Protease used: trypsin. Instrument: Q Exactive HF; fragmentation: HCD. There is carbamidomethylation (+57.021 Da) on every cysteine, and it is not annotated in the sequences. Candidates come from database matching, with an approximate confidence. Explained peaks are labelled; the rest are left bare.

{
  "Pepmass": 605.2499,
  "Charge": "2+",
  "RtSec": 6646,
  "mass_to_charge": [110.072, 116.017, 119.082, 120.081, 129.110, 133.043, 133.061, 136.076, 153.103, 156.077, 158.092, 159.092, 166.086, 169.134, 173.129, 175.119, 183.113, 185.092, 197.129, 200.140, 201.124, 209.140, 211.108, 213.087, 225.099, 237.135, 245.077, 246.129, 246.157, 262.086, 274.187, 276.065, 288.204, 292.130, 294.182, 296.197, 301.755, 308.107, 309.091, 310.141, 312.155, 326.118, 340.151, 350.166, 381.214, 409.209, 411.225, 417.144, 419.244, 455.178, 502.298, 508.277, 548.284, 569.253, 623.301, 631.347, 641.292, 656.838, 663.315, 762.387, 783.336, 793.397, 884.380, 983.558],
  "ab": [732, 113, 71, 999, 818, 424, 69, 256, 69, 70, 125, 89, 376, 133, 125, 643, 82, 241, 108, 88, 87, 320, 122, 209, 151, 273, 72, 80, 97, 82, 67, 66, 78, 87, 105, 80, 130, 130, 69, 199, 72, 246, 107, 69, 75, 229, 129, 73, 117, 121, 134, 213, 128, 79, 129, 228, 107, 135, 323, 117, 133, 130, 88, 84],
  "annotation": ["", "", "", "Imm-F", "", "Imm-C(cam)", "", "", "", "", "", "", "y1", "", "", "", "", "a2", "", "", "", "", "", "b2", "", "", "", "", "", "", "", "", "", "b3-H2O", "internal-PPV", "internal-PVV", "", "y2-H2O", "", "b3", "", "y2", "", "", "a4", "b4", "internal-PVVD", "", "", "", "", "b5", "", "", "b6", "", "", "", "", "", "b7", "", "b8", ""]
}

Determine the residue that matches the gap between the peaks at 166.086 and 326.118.
The two peaks differ by 160.032; this matches cysteine (C) with carbamidomethylation, residue mass 160.031.

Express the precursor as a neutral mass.
The neutral mass is 1208.485 Da, from (m/z − 1.00728) × 2.

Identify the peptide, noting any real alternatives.
DPPVVDCTCF
Assignment confidence: 0.99
Runners-up: -